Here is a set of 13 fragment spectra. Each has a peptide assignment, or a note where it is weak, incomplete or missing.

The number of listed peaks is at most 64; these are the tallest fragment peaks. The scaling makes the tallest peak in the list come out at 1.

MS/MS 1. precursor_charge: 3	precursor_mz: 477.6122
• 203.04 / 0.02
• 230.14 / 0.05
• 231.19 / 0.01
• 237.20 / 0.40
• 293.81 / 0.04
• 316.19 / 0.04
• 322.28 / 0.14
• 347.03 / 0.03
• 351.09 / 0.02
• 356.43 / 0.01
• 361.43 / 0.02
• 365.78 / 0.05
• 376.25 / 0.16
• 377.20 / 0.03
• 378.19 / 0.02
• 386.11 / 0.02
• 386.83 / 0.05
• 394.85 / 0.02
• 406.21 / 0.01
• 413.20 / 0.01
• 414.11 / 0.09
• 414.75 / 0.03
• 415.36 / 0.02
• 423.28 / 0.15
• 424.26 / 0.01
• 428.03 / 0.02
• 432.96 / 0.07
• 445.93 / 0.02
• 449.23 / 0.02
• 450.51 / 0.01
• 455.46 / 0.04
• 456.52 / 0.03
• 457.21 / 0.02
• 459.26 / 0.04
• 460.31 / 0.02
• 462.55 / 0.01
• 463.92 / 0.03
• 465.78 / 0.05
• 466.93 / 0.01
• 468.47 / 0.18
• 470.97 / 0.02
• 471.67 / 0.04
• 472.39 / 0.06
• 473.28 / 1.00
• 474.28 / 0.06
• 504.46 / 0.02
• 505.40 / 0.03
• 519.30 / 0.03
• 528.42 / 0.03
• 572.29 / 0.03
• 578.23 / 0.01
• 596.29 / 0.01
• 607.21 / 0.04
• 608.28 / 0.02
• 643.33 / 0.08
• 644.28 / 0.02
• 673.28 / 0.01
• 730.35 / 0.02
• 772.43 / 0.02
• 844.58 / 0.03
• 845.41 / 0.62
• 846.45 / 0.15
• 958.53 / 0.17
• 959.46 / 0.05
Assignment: (+229.16)-LNDASDLPK(+229.16)
Match confidence: firm
Bonds covered: 6 of 8; Neutral mass: 1429.815 Da
Peak identities: 376.25 (y1), 473.28 (y2), 237.20 (y2²⁺), 293.81 (y3²⁺), 572.29 (b3), 643.33 (b4), 322.28 (b4²⁺), 730.35 (b5), 365.78 (b5²⁺), 845.41 (b6), 423.28 (b6²⁺), 958.53 (b7), 528.42 (b8²⁺), 414.11 (b6-H2O²⁺), 519.30 (b8-H2O²⁺), 377.20 (y1 iso1), 474.28 (y2 iso1), 644.28 (b4 iso1), 846.45 (b6 iso1), 959.46 (b7 iso1)

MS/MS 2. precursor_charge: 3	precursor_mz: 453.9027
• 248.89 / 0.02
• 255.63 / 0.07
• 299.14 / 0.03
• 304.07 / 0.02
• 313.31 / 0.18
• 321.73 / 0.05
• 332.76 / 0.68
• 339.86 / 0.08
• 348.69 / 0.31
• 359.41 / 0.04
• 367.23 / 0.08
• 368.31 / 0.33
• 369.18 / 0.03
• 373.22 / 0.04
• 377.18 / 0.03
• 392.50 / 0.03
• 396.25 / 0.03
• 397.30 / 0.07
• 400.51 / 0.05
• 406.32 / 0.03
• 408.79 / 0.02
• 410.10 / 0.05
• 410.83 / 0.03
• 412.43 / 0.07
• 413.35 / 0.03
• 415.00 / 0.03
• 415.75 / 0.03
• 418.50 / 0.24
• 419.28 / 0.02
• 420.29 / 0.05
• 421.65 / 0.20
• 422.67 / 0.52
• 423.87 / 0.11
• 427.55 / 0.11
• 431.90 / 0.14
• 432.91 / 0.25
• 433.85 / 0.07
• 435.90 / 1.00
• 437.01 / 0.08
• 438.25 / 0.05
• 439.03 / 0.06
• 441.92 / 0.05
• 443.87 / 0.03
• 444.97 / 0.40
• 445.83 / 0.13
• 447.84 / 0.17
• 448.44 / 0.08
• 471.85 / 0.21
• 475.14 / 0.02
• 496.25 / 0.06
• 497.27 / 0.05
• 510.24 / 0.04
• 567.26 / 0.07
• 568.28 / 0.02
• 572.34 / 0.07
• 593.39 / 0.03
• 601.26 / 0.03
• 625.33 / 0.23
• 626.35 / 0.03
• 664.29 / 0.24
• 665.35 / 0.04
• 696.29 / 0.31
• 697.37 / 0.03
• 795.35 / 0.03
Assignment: (+229.16)-HEEAPGHRPT
Match confidence: firm
Bonds covered: 7 of 9; Neutral mass: 1358.686 Da
Peak identities: 373.22 (y3), 510.24 (y4), 567.26 (y5), 664.29 (y6), 332.76 (y6²⁺), 368.31 (y7²⁺), 432.91 (y8²⁺), 367.23 (b1), 496.25 (b2), 625.33 (b3), 313.31 (b3²⁺), 696.29 (b4), 348.69 (b4²⁺), 447.84 (precursor-H2O³⁺), 568.28 (y5 iso1), 626.35 (b3 iso1), 665.35 (y6 iso1), 697.37 (b4 iso1)

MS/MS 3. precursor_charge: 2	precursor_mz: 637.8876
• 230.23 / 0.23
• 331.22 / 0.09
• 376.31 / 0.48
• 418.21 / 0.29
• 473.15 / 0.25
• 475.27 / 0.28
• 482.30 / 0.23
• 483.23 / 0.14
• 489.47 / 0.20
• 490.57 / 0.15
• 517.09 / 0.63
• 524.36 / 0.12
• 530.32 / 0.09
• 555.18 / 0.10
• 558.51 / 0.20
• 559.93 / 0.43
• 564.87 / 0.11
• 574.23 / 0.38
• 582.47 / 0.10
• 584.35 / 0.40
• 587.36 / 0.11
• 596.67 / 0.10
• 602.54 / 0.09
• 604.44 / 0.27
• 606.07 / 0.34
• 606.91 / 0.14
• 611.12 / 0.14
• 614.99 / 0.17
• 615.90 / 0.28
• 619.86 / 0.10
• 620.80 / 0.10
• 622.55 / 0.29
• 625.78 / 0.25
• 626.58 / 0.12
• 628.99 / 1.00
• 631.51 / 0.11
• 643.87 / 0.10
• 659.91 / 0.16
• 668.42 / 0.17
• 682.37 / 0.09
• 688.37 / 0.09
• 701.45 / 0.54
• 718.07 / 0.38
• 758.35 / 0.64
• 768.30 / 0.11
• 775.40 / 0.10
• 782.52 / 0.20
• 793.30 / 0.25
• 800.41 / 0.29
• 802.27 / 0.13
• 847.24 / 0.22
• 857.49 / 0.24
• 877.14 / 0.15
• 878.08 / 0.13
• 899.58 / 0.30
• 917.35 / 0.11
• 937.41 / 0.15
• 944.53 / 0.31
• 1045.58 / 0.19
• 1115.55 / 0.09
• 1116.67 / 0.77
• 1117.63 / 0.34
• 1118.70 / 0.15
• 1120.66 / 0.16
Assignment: (+229.16)-TSVGPEVK(+229.16)
Match confidence: firm
Bonds covered: 7 of 7; Neutral mass: 1273.761 Da
Peak identities: 376.31 (y1), 475.27 (y2), 604.44 (y3), 701.45 (y4), 758.35 (y5), 857.49 (y6), 944.53 (y7), 331.22 (b1), 418.21 (b2), 517.09 (b3), 574.23 (b4), 800.41 (b6), 899.58 (b7), 587.36 (y3-NH3), 628.99 (precursor-H2O²⁺)

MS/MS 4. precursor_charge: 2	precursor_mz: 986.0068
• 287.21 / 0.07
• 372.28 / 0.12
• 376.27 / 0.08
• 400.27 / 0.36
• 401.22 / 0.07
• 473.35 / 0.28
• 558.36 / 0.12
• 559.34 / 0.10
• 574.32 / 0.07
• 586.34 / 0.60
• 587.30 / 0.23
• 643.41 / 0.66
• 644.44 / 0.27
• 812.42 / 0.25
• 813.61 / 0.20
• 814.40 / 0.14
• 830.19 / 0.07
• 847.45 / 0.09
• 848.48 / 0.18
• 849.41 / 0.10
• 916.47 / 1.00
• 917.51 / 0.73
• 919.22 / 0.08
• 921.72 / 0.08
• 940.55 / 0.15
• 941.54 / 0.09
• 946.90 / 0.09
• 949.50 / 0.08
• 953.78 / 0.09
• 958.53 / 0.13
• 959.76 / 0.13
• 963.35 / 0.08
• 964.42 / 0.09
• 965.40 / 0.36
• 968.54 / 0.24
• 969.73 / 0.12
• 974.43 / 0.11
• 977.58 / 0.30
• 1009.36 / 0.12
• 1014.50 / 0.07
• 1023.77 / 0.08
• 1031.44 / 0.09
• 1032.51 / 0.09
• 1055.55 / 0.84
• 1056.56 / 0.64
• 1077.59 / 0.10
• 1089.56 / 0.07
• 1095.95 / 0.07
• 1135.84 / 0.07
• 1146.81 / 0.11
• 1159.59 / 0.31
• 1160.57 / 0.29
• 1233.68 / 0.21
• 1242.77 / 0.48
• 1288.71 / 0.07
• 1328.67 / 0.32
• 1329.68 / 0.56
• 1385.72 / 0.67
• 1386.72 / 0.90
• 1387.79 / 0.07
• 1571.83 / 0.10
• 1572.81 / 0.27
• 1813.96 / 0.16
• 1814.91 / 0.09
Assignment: (+229.16)-GIWPEGADGTDINAVAR
Match confidence: firm
Bonds covered: 8 of 16; Neutral mass: 1969.999 Da
Peak identities: 643.41 (y6), 916.47 (y9), 1031.44 (y10), 1159.59 (y12), 1288.71 (y13), 1385.72 (y14), 1571.83 (y15), 287.21 (b1), 400.27 (b2), 586.34 (b3), 812.42 (b5), 940.55 (b7), 1055.55 (b8), 1328.67 (b11), 1014.50 (y10-NH3), 372.28 (a2), 558.36 (a3), 401.22 (b2 iso1), 587.30 (b3 iso1), 644.44 (y6 iso1), 917.51 (y9 iso1), 941.54 (b7 iso1), 1056.56 (b8 iso1), 1160.57 (y12 iso1)

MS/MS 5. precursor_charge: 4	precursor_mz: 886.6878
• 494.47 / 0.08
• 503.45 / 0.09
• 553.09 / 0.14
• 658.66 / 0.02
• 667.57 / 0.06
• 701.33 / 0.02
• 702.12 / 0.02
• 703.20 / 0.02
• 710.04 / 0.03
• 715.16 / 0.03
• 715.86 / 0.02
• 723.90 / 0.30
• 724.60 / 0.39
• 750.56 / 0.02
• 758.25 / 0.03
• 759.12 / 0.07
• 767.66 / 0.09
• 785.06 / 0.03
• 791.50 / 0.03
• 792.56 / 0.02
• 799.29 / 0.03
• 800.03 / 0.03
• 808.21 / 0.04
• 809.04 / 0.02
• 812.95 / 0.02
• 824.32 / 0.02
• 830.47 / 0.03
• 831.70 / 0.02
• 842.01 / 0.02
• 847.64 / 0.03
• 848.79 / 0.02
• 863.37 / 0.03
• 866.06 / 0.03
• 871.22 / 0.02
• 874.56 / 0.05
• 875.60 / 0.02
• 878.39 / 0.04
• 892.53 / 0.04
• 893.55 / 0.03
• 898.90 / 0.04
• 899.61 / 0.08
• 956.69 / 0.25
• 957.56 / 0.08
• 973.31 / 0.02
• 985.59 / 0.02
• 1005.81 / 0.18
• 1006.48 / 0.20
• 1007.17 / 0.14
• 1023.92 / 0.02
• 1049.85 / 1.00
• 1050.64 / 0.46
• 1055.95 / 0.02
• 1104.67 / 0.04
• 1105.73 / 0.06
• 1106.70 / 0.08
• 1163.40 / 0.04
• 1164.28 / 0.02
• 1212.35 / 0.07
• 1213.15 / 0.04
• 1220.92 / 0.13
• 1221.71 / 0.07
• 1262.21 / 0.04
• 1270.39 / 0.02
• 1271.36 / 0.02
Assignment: (+229.16)-VLSFDTLVDNISVDPVTGDLWVGC(+57.02)HPN(+0.98)GMR
Match confidence: tentative
Neutral mass: 3542.722 Da
Peak identities: 898.90 (y16²⁺), 956.69 (y17²⁺), 1049.85 (y19²⁺), 1220.92 (y22²⁺), 791.50 (b5), 892.53 (b6), 503.45 (b7²⁺), 1104.67 (b8), 553.09 (b8²⁺), 723.90 (b11²⁺), 767.66 (b12²⁺), 792.56 (b5 iso1), 893.55 (b6 iso1)

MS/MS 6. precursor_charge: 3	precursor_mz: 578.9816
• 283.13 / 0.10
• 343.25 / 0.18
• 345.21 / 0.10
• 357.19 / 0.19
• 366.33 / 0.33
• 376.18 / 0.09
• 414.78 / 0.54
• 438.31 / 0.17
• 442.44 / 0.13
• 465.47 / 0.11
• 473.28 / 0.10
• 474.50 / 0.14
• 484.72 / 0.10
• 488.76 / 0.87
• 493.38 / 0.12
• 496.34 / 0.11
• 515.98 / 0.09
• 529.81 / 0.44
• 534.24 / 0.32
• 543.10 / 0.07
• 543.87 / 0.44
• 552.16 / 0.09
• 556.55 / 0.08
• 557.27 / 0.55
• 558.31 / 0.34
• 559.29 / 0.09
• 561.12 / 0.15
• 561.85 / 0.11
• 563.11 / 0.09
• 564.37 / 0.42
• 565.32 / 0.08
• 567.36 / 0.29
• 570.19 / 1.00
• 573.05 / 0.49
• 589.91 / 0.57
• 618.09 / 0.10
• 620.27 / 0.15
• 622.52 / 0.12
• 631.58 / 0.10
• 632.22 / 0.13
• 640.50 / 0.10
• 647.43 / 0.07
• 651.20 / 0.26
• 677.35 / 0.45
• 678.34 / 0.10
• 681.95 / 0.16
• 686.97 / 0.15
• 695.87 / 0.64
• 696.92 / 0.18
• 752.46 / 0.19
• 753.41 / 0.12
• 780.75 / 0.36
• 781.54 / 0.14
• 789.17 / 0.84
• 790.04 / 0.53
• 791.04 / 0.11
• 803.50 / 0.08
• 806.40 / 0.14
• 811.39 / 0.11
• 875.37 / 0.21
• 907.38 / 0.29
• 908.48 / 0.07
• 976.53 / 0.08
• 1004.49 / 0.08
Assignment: (+229.16)-LVDRDTEGFQIGR
Match confidence: firm
Bonds covered: 12 of 12; Neutral mass: 1733.923 Da
Peak identities: 345.21 (y3), 473.28 (y4), 620.27 (y5), 677.35 (y6), 806.40 (y7), 907.38 (y8), 589.91 (y10²⁺), 647.43 (y11²⁺), 343.25 (b1), 442.44 (b2), 557.27 (b3), 357.19 (b4²⁺), 414.78 (b5²⁺), 465.47 (b6²⁺), 529.81 (b7²⁺), 695.87 (b10²⁺), 752.46 (b11²⁺), 780.75 (b12²⁺), 1004.49 (y9-H2O), 811.39 (b5-NH3), 686.97 (b10-H2O²⁺), 573.05 (precursor-H2O³⁺), 678.34 (y6 iso1), 908.48 (y8 iso1)

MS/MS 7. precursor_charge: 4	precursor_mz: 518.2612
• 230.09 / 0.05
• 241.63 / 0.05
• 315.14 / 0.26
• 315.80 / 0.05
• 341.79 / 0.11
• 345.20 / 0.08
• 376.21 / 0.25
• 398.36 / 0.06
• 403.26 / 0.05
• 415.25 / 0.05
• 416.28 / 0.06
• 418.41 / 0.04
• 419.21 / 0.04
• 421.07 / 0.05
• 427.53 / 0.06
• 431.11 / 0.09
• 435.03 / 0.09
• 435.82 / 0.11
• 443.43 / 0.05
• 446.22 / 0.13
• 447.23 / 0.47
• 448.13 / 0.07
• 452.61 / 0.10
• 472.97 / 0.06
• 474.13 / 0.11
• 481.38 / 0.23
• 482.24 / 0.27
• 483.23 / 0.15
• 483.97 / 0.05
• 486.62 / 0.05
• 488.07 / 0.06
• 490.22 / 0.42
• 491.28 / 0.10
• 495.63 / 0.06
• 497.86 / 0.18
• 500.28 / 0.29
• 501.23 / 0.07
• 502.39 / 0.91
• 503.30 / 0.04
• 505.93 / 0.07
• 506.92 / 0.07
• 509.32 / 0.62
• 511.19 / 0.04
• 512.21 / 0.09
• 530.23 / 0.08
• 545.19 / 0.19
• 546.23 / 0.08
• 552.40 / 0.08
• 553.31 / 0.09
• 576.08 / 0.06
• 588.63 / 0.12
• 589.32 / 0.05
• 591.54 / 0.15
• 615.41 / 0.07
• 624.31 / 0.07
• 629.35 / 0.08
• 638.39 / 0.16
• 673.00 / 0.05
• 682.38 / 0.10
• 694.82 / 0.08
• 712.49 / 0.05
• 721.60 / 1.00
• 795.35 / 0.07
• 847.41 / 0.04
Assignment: (+229.16)-N(+0.98)HM(+15.99)PYTDAVLHEIQR
Match confidence: firm
Bonds covered: 11 of 14; Neutral mass: 2069.016 Da
Peak identities: 416.28 (y3), 545.19 (y4), 682.38 (y5), 341.79 (y5²⁺), 591.54 (y10²⁺), 673.00 (y11²⁺), 721.60 (y12²⁺), 481.38 (y12³⁺), 345.20 (b1), 482.24 (b2), 315.14 (b3²⁺), 553.31 (b7²⁺), 588.63 (b8²⁺), 638.39 (b9²⁺), 694.82 (b10²⁺), 509.32 (b11³⁺), 552.40 (b12³⁺), 546.23 (y4 iso1)

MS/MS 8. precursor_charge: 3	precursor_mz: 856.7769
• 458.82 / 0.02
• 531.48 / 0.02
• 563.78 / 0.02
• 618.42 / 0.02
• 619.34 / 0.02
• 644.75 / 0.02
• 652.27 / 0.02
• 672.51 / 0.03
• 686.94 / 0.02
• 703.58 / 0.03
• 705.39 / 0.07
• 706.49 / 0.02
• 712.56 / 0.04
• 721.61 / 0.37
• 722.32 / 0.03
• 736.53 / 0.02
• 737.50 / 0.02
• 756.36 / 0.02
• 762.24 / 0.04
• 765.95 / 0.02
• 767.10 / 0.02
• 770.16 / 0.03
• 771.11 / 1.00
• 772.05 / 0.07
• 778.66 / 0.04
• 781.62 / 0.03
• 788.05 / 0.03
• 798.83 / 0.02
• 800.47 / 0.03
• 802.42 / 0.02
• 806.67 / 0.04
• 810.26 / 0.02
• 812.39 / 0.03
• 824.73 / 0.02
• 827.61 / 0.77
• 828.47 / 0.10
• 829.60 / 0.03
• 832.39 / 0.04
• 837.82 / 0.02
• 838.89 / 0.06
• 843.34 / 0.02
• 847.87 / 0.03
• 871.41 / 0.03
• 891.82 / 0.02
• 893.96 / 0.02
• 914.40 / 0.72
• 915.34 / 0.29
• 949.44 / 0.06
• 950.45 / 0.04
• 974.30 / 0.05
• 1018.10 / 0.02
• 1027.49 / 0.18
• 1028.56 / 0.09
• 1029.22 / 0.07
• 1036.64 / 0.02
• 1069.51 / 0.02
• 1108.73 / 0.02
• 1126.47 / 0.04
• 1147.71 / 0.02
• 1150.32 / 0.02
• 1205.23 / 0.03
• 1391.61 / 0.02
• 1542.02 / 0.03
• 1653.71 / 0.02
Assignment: (+229.16)-TSLSSPPWQEVVLPDPAEETR via the M+1 peak
Match confidence: good
Bonds covered: 7 of 20; Neutral mass: 2567.309 Da (M+1 peak)
Peak identities: 914.40 (y8), 1027.49 (y9), 1126.47 (y10), 531.48 (b3), 618.42 (b4), 705.39 (b5), 802.42 (b6), 721.61 (b11²⁺), 771.11 (b12²⁺), 827.61 (b13²⁺), 712.56 (b11-H2O²⁺), 706.49 (b5 iso1), 915.34 (y8 iso1), 1028.56 (y9 iso1)

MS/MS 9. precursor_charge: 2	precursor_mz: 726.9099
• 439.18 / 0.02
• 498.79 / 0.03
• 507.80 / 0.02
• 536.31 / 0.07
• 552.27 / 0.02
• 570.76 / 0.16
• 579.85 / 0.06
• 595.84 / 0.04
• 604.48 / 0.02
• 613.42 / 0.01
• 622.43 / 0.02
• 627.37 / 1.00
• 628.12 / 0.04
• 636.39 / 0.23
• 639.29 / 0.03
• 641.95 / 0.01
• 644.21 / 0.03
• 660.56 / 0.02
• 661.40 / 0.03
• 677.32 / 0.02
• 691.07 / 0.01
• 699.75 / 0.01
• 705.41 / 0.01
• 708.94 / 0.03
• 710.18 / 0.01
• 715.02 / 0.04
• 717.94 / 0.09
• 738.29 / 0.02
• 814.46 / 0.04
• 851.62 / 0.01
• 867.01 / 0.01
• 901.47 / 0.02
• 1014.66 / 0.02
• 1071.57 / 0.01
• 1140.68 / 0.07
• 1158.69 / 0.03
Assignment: (+229.16)-AALTEVSLGSIY
Match confidence: good
Bonds covered: 4 of 11; Neutral mass: 1451.805 Da
Peak identities: 439.18 (y4), 552.27 (y5), 639.29 (y6), 814.46 (b6), 901.47 (b7), 1014.66 (b8), 1158.69 (b10), 1140.68 (b10-H2O), 717.94 (precursor-H2O²⁺)

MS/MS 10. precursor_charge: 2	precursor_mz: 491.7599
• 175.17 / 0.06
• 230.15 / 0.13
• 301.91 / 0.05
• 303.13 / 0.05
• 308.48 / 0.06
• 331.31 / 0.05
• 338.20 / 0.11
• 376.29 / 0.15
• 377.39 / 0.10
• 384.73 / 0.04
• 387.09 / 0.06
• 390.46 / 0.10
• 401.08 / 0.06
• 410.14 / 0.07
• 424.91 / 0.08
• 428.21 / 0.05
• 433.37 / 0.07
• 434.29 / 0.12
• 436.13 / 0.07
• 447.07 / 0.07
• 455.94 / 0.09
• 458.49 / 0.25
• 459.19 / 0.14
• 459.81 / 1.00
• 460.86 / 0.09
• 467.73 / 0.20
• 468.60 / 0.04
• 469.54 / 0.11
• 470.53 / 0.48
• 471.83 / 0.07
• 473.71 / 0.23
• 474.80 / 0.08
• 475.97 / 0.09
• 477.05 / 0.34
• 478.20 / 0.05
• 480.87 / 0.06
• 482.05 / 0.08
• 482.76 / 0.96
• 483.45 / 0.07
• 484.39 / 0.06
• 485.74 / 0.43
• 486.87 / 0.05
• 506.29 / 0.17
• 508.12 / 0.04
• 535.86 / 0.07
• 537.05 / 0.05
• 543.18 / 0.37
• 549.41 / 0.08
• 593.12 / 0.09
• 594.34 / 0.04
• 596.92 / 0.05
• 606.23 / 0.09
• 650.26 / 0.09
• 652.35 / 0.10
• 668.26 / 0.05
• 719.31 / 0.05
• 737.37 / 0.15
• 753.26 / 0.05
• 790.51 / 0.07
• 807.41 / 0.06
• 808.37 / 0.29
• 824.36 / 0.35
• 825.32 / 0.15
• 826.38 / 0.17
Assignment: (+229.16)-FESGSAR
Match confidence: firm
Bonds covered: 6 of 6; Neutral mass: 981.505 Da
Peak identities: 175.17 (y1), 390.46 (y4), 477.05 (y5), 606.23 (y6), 506.29 (b2), 593.12 (b3), 650.26 (b4), 737.37 (b5), 808.37 (b6), 459.19 (y5-H2O), 719.31 (b5-H2O), 790.51 (b6-H2O), 482.76 (precursor-H2O²⁺)

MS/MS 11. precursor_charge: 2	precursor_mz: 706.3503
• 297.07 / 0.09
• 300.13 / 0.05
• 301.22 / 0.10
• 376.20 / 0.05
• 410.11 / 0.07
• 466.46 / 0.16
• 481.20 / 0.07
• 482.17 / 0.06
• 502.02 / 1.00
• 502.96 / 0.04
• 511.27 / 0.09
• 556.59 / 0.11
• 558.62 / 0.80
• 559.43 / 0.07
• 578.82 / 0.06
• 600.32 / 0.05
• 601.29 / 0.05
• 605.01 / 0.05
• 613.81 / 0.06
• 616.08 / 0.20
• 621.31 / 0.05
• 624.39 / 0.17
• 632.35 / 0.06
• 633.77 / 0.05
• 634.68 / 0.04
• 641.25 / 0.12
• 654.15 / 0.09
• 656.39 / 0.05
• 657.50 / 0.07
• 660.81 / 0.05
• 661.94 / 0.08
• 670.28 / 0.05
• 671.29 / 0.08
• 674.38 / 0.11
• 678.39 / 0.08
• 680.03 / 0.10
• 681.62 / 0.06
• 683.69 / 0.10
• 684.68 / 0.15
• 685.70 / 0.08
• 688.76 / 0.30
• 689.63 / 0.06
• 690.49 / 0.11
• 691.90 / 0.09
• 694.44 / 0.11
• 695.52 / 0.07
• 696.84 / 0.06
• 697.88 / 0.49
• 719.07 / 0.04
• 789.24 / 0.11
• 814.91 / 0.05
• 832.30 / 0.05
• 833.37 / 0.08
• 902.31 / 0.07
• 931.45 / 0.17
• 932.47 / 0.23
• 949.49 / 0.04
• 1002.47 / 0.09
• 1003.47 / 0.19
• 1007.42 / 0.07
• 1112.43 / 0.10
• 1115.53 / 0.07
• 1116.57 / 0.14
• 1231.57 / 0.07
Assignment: (+229.16)-EAIC(+57.02)EVALDY
Match confidence: fair
Neutral mass: 1410.686 Da
Peak identities: 297.07 (y2), 410.11 (y3), 481.20 (y4), 832.30 (b5), 931.45 (b6), 1002.47 (b7), 1115.53 (b8)

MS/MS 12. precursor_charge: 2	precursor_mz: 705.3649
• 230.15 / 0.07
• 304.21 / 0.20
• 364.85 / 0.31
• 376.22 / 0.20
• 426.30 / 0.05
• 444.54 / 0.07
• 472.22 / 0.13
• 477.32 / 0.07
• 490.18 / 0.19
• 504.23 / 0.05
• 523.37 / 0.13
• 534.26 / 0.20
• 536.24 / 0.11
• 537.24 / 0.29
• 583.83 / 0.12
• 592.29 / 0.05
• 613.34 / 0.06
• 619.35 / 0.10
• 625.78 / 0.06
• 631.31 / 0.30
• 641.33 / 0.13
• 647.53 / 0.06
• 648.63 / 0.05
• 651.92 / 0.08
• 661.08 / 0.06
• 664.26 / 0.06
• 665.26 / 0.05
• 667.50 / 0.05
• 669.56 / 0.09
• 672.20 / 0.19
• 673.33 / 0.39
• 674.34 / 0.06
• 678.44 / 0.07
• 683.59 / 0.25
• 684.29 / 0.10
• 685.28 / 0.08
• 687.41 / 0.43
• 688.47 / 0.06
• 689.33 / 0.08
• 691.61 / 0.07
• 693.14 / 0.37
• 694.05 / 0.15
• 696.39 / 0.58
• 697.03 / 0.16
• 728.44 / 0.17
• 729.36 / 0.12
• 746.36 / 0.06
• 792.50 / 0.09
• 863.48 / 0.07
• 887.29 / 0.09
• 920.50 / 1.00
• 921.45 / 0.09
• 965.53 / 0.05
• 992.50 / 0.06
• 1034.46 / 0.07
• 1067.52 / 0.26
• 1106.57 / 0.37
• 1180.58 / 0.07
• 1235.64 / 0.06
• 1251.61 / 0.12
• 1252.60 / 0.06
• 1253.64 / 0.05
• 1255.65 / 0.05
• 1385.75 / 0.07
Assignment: (+229.16)-NTFTVAQN(+0.98)ER
Match confidence: fair
Alternative assignments: (+229.16)-NTFTVAQ(+0.98)NER, speculative
The site of the modification is ambiguous.
Neutral mass: 1408.715 Da
Peak identities (top candidate): 304.21 (y2), 965.53 (y8), 534.26 (y9²⁺), 592.29 (b3), 693.14 (b4), 792.50 (b5), 863.48 (b6), 1106.57 (b8), 1235.64 (b9), 696.39 (precursor-H2O²⁺), 694.05 (b4 iso1)

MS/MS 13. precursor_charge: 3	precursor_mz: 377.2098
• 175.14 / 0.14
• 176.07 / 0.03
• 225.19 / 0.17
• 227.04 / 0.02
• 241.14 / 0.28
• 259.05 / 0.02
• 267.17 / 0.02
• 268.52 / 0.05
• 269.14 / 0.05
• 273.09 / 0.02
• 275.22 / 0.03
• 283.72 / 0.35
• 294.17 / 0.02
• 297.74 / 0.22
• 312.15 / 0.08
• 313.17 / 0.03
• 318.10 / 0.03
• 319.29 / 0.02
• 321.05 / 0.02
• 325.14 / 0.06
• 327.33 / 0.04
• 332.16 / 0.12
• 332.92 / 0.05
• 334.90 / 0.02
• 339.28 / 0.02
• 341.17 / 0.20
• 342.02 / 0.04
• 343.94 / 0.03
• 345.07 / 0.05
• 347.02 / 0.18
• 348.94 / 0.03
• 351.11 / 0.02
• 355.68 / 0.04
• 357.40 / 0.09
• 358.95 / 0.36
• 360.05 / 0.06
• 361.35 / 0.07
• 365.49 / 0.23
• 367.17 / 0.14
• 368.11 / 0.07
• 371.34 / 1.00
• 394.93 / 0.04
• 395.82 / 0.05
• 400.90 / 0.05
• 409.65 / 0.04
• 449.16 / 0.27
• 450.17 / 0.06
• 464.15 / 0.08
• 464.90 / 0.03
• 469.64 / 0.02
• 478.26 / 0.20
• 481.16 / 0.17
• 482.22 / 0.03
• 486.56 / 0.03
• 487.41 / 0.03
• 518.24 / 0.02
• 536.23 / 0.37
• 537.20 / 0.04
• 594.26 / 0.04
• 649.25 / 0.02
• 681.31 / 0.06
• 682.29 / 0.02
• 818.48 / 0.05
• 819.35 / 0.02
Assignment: (+229.16)-HNLSHHR
Match confidence: firm
Bonds covered: 6 of 6; Neutral mass: 1128.608 Da
Peak identities: 175.14 (y1), 312.15 (y2), 449.16 (y3), 225.19 (y3²⁺), 536.23 (y4), 649.25 (y5), 325.14 (y5²⁺), 367.17 (b1), 481.16 (b2), 241.14 (b2²⁺), 594.26 (b3), 297.74 (b3²⁺), 681.31 (b4), 341.17 (b4²⁺), 818.48 (b5), 409.65 (b5²⁺), 478.26 (b6²⁺), 464.15 (b2-NH3), 332.16 (b4-H2O²⁺), 339.28 (a1), 371.34 (precursor-H2O³⁺), 450.17 (y3 iso1), 482.22 (b2 iso1), 537.20 (y4 iso1), 682.29 (b4 iso1), 819.35 (b5 iso1)

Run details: This sample is of Rattus norvegicus origin. Experimental condition: strain: Han Wistar (RjHan:WI); time: 12 weeks on diet; diet: CDAA and CSAA animals mixed in one TMT plex. The enzyme used for digestion was trypsin. Note that the data were acquired on Orbitrap Fusion Lumos with CID fragmentation. Fragment m/z values are accurate only to about 0.5.